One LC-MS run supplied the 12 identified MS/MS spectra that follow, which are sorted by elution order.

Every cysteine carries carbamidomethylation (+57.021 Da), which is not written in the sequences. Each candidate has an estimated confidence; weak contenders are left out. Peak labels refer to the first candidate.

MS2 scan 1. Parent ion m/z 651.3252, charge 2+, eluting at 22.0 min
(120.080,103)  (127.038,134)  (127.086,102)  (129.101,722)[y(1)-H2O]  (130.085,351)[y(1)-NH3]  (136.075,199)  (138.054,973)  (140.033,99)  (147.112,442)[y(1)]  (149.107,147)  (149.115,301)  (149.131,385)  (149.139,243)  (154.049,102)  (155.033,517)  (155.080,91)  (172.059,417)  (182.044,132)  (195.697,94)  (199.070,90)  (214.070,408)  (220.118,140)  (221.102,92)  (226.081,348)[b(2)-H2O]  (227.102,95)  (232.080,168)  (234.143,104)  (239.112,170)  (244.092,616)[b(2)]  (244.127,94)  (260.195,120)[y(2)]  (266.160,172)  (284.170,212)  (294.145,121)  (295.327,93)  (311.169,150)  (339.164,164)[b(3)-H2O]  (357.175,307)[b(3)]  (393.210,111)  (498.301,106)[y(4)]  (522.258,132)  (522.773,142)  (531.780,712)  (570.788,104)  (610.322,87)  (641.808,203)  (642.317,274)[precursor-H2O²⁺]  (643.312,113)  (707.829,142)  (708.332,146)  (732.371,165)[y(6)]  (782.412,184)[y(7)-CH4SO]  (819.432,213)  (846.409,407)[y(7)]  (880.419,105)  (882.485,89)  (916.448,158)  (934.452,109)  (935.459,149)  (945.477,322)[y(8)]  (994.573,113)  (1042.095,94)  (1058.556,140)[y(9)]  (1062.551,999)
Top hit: ENLVNSM[+15.9949]HTIK
Estimated probability: 0.99
Monoisotopic mass: 1300.6445 Da
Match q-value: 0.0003
Species: Flavobacterium johnsoniae

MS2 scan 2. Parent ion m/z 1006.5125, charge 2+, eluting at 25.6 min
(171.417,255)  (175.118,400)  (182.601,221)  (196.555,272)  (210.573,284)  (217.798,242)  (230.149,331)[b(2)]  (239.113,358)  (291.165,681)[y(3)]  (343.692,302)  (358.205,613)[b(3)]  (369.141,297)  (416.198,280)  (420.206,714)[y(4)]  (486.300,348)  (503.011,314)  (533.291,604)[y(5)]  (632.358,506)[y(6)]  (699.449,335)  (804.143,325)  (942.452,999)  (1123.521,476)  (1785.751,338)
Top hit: TKQEQDELGTHIVIEGSK
Estimated probability: 0.90
Monoisotopic mass: 2011.0222 Da
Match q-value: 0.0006
Species: Flavobacterium johnsoniae

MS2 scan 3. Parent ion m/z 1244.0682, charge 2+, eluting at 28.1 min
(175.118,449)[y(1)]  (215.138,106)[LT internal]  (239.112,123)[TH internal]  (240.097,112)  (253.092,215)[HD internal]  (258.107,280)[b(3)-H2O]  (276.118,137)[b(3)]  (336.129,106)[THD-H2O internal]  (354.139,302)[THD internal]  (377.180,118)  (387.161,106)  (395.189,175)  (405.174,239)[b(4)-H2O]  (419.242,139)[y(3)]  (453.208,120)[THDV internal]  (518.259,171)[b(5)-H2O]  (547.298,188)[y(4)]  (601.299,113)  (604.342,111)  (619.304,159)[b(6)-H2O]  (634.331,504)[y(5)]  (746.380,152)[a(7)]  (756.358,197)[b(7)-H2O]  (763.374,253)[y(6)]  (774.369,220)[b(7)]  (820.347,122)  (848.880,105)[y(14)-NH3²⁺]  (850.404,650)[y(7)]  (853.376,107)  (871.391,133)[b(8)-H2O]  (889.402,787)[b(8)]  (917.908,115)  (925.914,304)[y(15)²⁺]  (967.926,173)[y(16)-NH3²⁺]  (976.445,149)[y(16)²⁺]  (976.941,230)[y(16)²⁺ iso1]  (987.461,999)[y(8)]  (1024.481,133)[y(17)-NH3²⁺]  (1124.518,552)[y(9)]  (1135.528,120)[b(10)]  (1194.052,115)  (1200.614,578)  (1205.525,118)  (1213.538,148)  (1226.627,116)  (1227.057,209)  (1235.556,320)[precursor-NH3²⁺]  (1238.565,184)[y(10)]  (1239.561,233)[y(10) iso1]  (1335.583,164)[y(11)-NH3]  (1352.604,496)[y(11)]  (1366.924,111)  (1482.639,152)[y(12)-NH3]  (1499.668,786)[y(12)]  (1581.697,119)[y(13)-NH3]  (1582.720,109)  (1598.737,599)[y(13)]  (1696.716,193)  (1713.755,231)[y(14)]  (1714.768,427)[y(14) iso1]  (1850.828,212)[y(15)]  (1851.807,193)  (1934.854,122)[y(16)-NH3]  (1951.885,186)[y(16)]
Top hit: TSSFLTHDVFNNHHSESQLMR
Estimated probability: 0.99
Monoisotopic mass: 2486.1397 Da
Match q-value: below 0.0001
Species: Flavobacterium johnsoniae

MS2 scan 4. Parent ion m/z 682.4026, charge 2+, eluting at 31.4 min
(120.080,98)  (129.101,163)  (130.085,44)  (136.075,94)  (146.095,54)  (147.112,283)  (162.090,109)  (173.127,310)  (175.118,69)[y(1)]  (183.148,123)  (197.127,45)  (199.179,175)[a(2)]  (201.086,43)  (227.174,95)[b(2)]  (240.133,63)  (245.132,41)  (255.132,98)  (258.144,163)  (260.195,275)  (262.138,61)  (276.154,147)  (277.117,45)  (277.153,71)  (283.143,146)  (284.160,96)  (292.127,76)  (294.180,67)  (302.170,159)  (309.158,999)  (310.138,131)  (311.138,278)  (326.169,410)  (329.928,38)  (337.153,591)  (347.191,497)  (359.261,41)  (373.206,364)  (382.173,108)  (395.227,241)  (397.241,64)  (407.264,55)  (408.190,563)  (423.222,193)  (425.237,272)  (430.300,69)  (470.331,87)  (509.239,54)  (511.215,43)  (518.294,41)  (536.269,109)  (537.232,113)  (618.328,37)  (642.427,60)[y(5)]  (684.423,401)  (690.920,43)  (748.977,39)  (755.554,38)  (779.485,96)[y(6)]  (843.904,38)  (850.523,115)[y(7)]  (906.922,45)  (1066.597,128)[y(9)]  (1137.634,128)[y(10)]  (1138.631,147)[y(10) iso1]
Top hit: LLASEAHLQLLR
Estimated probability: 0.90
Monoisotopic mass: 1362.7983 Da
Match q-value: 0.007
Species: Flavobacterium johnsoniae

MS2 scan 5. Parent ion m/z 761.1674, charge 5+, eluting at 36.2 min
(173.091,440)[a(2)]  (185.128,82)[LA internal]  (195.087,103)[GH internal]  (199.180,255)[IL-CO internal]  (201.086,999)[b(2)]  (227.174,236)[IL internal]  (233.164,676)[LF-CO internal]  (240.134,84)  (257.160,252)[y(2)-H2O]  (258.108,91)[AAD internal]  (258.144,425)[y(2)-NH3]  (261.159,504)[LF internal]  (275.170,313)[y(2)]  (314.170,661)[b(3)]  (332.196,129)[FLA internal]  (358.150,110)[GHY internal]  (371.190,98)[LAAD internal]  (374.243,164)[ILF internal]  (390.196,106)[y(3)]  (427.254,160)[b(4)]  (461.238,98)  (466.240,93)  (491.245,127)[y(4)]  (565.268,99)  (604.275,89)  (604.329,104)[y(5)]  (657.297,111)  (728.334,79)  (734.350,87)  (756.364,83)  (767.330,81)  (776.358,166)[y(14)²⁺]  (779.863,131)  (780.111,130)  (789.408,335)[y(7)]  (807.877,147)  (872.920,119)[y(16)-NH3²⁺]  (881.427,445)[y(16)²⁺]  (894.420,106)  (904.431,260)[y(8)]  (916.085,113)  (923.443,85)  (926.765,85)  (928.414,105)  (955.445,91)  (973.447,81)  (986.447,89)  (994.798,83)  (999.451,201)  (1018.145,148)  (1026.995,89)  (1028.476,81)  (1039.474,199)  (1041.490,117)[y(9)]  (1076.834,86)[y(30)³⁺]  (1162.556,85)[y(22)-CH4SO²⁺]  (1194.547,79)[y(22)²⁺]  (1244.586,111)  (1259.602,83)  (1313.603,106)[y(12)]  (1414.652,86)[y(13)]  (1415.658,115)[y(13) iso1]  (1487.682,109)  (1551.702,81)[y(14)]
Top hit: AEILFLAADLGHYVGDAHM[+15.9949]PLHTSANHDGQLTDQK
Estimated probability: 0.90
Monoisotopic mass: 3800.8217 Da
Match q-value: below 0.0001
Species: Flavobacterium johnsoniae

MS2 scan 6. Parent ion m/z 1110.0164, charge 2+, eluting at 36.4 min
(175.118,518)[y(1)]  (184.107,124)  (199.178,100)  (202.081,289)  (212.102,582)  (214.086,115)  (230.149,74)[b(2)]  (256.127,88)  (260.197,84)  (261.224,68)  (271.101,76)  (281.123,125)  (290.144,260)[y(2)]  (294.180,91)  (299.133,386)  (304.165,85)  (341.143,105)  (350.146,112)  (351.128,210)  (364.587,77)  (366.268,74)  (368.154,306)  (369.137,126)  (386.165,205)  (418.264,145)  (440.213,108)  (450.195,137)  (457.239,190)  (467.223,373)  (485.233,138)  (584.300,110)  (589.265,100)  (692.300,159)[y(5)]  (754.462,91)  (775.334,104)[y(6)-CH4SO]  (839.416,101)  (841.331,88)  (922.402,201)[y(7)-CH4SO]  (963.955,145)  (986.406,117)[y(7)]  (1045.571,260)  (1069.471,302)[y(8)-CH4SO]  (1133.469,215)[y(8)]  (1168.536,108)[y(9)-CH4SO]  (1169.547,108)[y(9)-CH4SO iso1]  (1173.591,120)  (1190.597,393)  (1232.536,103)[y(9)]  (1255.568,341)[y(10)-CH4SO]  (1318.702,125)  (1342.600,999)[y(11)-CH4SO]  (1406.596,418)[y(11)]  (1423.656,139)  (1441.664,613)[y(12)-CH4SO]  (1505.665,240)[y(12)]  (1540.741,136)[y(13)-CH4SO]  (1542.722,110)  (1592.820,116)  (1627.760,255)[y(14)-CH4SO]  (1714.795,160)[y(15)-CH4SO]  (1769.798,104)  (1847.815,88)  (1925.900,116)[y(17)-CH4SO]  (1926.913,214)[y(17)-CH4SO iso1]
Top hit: TKPNSSVVSSVFFM[+15.9949]CLEDR
Estimated probability: 0.99
Monoisotopic mass: 2218.0398 Da
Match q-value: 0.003
Species: Flavobacterium johnsoniae

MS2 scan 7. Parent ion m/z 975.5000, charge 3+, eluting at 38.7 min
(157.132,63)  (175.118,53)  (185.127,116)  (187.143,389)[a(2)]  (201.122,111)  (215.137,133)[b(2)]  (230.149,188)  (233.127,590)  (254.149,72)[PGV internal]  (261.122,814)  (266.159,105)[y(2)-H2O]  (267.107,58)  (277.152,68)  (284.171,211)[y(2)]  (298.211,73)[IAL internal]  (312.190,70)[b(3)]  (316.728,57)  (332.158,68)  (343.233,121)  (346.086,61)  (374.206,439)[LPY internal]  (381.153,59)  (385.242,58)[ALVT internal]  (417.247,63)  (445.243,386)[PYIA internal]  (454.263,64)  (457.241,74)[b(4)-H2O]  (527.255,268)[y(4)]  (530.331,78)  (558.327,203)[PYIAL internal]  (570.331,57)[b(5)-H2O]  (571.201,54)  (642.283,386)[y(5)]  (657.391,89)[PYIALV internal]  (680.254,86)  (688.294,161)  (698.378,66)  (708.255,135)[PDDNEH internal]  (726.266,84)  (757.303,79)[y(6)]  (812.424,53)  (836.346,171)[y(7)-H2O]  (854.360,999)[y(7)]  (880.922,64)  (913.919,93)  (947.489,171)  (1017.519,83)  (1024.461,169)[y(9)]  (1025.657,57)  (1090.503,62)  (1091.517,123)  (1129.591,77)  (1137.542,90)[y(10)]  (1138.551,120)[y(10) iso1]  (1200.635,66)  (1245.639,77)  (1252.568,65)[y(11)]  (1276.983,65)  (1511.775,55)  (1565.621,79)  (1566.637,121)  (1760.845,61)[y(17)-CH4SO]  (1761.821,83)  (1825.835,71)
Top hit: TLPYIALVTKPGVTM[+15.9949]ADLGIPDDNEHK
Estimated probability: 0.90
Monoisotopic mass: 2923.5001 Da
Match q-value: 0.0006
Species: Flavobacterium johnsoniae

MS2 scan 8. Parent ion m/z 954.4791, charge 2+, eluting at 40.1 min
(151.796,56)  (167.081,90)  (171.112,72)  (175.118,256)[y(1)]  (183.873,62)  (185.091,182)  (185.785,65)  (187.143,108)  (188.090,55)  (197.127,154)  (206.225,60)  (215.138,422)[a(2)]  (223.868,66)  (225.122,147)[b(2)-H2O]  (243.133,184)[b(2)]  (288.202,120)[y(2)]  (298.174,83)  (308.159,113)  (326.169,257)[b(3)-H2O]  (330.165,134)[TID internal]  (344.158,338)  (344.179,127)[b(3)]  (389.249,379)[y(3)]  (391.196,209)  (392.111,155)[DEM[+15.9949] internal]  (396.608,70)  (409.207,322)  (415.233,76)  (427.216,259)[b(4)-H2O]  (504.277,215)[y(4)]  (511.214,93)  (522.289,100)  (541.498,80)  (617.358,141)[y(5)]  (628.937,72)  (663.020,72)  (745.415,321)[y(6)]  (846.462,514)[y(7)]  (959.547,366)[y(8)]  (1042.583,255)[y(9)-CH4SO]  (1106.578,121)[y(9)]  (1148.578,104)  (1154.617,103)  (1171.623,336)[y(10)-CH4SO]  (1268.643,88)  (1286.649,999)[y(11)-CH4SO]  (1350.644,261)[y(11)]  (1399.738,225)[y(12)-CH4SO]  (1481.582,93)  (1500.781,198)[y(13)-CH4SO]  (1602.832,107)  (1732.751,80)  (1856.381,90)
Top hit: ELTTIDEM[+15.9949]LTQIDTIR
Estimated probability: 0.99
Monoisotopic mass: 1906.9558 Da
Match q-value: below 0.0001
Species: Flavobacterium johnsoniae

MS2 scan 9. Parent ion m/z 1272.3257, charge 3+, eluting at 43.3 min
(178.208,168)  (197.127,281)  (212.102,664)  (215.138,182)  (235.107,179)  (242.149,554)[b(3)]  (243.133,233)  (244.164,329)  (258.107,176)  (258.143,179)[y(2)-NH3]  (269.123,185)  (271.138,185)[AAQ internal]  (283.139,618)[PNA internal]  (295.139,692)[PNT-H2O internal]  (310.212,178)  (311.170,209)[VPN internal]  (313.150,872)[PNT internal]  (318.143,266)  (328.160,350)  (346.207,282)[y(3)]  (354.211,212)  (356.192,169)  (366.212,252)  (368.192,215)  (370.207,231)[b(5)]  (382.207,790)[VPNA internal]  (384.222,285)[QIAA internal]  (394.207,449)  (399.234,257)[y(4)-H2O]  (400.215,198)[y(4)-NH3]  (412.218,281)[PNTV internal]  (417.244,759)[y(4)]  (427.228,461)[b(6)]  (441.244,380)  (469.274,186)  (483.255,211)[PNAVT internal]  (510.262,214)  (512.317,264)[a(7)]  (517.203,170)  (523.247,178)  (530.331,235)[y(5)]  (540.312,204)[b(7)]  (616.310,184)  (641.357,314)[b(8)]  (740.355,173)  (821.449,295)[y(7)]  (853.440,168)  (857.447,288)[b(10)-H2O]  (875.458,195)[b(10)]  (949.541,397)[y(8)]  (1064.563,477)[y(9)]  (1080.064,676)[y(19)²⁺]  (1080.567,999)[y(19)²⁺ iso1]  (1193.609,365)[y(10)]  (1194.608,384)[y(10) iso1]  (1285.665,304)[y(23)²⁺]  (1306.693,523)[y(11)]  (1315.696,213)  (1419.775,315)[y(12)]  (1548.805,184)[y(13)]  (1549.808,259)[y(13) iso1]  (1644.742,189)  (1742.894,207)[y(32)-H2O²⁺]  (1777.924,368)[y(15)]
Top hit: AAVAGGITSFIEQPNTVPNAVTQEILEDKYQIAAQK
Estimated probability: 0.99
Monoisotopic mass: 3813.9789 Da
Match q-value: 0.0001
Species: Flavobacterium johnsoniae

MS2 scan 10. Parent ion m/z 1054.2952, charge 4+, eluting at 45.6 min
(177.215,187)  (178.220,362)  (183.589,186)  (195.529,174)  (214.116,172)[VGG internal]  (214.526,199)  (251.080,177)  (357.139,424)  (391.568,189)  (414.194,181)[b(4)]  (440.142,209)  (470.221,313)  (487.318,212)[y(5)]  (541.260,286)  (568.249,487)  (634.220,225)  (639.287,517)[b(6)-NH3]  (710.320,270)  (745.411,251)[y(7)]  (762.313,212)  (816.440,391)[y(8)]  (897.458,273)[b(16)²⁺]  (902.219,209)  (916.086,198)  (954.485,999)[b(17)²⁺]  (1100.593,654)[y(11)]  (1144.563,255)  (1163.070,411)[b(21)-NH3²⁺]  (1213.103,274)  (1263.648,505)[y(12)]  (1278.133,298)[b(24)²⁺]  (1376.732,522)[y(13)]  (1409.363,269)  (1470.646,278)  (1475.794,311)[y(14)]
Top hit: IDNAEIKDTTIIHTIDNPYSSVGGLAVLYGNLAEEGAVIK
Estimated probability: 0.90
Monoisotopic mass: 4213.1794 Da
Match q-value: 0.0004
Species: Flavobacterium johnsoniae

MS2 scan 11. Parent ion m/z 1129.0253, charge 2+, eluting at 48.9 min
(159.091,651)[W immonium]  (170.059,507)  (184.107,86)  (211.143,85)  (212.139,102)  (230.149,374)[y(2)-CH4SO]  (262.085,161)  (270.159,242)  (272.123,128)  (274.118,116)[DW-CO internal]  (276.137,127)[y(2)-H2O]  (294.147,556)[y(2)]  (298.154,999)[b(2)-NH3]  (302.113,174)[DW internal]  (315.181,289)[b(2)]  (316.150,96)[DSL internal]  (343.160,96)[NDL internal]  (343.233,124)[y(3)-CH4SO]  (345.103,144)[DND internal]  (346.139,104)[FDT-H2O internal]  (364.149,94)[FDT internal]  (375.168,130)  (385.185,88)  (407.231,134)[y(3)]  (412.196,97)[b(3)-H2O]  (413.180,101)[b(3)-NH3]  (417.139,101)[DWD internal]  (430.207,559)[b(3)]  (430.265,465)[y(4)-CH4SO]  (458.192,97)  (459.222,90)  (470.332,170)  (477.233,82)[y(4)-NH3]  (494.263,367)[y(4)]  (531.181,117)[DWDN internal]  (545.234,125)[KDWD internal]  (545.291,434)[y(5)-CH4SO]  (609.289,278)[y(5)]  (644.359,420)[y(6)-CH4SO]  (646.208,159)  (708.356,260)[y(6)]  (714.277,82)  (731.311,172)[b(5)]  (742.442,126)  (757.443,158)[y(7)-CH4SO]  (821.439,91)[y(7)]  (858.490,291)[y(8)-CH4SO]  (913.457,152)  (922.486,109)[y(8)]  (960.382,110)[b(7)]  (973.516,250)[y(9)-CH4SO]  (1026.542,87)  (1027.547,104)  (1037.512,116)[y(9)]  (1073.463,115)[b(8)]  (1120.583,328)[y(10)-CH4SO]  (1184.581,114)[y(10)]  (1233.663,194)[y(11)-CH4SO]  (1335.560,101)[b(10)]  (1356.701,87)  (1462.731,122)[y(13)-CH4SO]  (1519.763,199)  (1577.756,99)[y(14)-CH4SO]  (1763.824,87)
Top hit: WKDWDNDLFDTIVDSLM[+15.9949]K
Estimated probability: 0.99
Monoisotopic mass: 2256.0409 Da
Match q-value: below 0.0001
Species: Flavobacterium johnsoniae

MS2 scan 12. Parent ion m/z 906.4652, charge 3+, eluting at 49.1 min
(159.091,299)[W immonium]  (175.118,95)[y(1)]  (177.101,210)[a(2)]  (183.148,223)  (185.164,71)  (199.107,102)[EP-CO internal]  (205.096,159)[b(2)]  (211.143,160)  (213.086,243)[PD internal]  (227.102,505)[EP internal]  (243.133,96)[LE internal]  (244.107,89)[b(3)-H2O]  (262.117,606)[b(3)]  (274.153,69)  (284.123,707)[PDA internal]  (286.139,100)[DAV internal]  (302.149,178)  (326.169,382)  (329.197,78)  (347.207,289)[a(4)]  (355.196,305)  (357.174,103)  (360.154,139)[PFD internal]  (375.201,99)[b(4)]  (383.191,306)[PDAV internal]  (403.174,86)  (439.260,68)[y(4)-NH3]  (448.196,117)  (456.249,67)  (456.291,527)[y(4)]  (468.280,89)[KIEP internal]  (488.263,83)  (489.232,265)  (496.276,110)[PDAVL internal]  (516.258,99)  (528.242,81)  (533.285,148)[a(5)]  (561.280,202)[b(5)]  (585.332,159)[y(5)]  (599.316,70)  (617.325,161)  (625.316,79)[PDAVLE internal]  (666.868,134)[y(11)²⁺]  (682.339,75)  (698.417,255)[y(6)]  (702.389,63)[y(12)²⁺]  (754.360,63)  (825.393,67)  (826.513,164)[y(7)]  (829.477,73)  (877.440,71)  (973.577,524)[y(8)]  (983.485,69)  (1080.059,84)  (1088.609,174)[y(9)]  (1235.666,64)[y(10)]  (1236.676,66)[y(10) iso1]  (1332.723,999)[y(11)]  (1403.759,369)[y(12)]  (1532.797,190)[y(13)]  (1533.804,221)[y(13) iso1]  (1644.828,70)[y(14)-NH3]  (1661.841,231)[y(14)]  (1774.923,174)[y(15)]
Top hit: GFGIWPDAVLEEAPFDFKIEPALR
Estimated probability: 0.99
Monoisotopic mass: 2716.3901 Da
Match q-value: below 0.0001
Species: Flavobacterium johnsoniae

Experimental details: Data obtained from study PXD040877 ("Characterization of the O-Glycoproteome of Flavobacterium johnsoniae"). Sample from Flavobacterium johnsoniae UW101. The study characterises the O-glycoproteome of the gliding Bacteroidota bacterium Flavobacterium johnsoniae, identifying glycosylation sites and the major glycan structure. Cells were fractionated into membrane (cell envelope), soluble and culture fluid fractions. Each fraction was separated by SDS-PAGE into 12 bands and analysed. Proteolysis: trypsin. Mass spectrometer used: Orbitrap Fusion Lumos.